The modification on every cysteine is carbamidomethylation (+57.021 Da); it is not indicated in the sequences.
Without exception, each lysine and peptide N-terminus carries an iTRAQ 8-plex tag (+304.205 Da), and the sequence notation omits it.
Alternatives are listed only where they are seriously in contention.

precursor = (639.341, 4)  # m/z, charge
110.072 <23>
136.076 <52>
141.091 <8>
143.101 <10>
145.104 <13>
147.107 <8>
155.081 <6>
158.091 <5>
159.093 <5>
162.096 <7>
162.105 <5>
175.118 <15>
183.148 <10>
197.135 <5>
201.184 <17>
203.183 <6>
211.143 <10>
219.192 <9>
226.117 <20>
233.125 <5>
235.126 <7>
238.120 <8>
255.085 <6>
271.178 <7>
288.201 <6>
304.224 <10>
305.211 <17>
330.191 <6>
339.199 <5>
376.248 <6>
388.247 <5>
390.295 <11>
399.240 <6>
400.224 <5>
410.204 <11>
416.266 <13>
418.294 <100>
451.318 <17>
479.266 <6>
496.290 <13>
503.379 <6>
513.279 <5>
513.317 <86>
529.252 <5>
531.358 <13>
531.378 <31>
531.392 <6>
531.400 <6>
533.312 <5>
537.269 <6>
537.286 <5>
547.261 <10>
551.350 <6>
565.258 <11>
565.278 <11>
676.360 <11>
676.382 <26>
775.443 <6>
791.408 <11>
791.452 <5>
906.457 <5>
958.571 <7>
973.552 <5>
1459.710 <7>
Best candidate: LIPGTTAHPLLTEDDYPQIR, good
Elemental formula: C108[13C]7H184N29[15N]O35
Calculated monoisotopic mass: 2553.3746 Da
Share of listed intensity explained: 61%
Bonds covered: 9 of 19
Taxon: Arachis hypogaea
Neutral mass: 2553.335 Da
Annotation: 418.294 = b1, 513.317 = y4, 136.076 = imm. Y, 531.378 = b2, 676.382 = y5, 110.072 = imm. H, 226.117 = int PQ, 305.211 = tag ion, 175.118 = y1, 496.290 = y4-NH3, 416.266 = y3, 390.295 = a1, 791.408 = y6, 211.143 = int IP, 183.148 = int IP-CO, 271.178 = y2-NH3, 958.571 = b7, 399.240 = y3-NH3, 288.201 = y2, 503.379 = a2, 155.081 = int PG, 339.199 = int PQI, 158.091 = y1-NH3

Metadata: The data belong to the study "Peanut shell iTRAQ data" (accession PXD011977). The sample was obtained from Arachis hypogaea. Sample conditions: run type: fraction series; material: shell; extract: high-pH reversed-phase peptide fraction; itraq channels: mixed treatment conditions. Digestion protease: trypsin. Recorded on TripleTOF 5600.